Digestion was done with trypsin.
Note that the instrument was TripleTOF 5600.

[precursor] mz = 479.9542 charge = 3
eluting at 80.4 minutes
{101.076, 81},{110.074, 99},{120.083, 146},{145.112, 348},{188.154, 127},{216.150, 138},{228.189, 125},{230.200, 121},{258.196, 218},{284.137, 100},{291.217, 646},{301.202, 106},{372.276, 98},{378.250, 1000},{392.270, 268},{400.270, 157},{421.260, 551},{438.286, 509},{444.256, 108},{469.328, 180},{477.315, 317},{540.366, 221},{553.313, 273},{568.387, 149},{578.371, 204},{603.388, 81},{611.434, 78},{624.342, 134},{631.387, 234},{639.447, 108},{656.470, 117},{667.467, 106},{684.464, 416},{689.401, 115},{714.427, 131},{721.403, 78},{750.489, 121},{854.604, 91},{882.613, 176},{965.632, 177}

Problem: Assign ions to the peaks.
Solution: [(145.112, "intact tag"), (230.200, "a1"), (258.196, "b1"), (291.217, "y1"), (378.250, "y2"), (421.260, "b2"), (477.315, "y3"), (578.371, "y4"), (689.401, "y5-17")]

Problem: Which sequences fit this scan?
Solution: (itraq4)-LYPLTQTVSK(itraq4)
Confidence: confident

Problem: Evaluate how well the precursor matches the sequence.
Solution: The theoretical value, m/z 479.9567, yields a relative error of -5.2 ppm.